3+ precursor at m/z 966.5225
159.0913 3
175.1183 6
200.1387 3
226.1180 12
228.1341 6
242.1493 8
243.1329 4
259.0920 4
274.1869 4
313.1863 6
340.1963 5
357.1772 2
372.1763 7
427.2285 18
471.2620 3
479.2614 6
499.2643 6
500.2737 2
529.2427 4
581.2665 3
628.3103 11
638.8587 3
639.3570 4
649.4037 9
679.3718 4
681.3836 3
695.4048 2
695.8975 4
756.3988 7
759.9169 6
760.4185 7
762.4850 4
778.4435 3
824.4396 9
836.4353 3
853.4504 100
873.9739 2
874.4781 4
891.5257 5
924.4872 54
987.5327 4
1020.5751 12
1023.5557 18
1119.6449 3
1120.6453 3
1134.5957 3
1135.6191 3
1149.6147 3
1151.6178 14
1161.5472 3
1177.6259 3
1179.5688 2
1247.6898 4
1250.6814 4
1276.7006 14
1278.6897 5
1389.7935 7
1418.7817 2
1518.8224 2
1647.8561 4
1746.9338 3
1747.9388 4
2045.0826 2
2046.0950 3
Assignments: no ion series assigned
Possible peptides: not identified
Measured neutral mass: 2896.546 Da

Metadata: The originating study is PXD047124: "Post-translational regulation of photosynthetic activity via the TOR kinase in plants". Sample origin: Nicotiana benthamiana. Conditions of this sample: material: leaf; treatment: biotin labelling; time: 2 h; extract: streptavidin enrichment of biotinylated proteins. Cleaved with trypsin. For these measurements the instrument was Q Exactive and fragmentation was done by HCD.